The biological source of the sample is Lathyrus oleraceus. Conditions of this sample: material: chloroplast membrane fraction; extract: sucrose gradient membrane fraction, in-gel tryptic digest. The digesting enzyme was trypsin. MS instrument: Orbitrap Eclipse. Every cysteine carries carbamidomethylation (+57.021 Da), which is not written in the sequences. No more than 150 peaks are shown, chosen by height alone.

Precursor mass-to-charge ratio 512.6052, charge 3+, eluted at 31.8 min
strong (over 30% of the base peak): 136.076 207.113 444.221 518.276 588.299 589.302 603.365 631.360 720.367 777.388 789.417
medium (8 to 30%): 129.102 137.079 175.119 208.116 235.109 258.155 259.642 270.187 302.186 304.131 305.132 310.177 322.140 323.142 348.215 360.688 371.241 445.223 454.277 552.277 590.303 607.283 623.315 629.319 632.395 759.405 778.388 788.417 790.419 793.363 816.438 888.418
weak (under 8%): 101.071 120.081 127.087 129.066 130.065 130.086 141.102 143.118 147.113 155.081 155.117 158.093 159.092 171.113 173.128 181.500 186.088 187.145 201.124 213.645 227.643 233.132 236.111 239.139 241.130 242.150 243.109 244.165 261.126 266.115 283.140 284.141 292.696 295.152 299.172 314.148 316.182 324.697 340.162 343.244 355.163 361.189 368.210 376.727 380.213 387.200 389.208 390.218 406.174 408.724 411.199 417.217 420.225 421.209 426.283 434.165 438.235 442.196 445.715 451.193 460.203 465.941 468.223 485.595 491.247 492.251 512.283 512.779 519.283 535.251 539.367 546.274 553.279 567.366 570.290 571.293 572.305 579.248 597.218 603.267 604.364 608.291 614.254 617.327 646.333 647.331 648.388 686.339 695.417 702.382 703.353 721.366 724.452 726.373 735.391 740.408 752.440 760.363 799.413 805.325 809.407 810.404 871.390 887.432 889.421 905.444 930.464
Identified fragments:
mz,ion
147.113,y1
310.177,y2
438.235,y3
552.277,y4
623.315,y5
720.367,y6
360.688,y6++
777.388,y7
905.444,y8
258.155,b2
371.241,b3
518.276,b4
259.642,b4++
631.360,b5
316.182,b5++
380.213,b6++
816.438,b7
408.724,b7++
129.102,y1-H2O
130.086,y1-NH3
420.225,y3-H2O
421.209,y3-NH3
535.251,y4-NH3
760.363,y7-NH3
888.418,y8-NH3
241.130,b2-NH3
454.277,b4-CH4SO
695.417,b6-CH4SO
752.440,b7-CH4SO
799.413,b7-NH3
343.244,a3
603.365,a5
127.087,int. GP-CO
155.081,int. GP
158.093,int. QG-CO
186.088,int. QG
233.132,int. LM(ox)-CO
242.150,int. IQ
243.109,int. NQ
261.126,int. LM(ox)
283.140,int. QGP
299.172,int. IQG
314.148,int. ANQ
340.162,int. GPAN
406.174,int. NQY
411.199,int. PANQ
101.071,imm. Q
136.076,imm. Y
137.079,imm. Y 13C
361.189,y6++ 13C
519.283,b4 13C
553.279,y4 13C
604.364,a5 13C
721.366,y6 13C
778.388,y7 13C
889.421,y8-NH3 13C
Best hit: TRLM(ox)IQGPANQYK (99%)
Mods: oxidation on M4
Theoretical neutral mass: 1534.7926 Da
Taxon: Pisum sativum
Neutral mass: 1534.794 Da
Stretches of unproven order: T1-R2
Probable co-eluting peptide: KVASSSSPWYGPDR [z=3] - y1 175.119, y3 387.200, y4 444.221, y5 607.283, b7 647.331, y6 793.363, b9 930.464